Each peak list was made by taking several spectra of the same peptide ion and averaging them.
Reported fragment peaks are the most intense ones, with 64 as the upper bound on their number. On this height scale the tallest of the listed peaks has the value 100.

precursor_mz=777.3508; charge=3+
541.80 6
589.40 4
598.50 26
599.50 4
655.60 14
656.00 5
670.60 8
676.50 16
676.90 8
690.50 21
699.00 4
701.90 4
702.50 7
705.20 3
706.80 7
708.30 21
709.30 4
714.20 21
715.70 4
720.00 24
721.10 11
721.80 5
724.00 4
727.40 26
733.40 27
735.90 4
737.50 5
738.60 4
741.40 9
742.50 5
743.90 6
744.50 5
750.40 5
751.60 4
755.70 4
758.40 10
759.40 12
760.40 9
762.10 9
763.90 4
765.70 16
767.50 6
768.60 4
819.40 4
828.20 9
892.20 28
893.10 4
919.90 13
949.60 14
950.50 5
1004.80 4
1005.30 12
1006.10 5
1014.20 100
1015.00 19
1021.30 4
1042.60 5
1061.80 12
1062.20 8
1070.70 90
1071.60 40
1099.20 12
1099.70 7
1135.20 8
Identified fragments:
1021.30 y9
541.80 b10 2+
598.50 b11 2+
655.60 b12 2+
720.00 b13 2+
828.20 b15 2+
949.60 b17 2+
1014.20 b18 2+
1070.70 b19 2+
714.20 b19 3+
1099.20 b20 2+
759.40 y7-H2O
676.50 b18 3+ or y6
892.20 b16 2+ or y8
Matches:
1. KDTQTVHSNALNEDTQDELGD: strong
Calculated monoisotopic mass: 2329.0306 Da | Intensity explained: 47% | Cleavages seen: 9 of 20 | Organism: Rattus norvegicus | Order not fixed by the main ion series: K1-A10, D14-T15, Q16-D17

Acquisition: This one is from Rattus norvegicus. The data were collected using CID fragmentation. Fragments were measured at unit resolution, so match them within 0.5 m/z.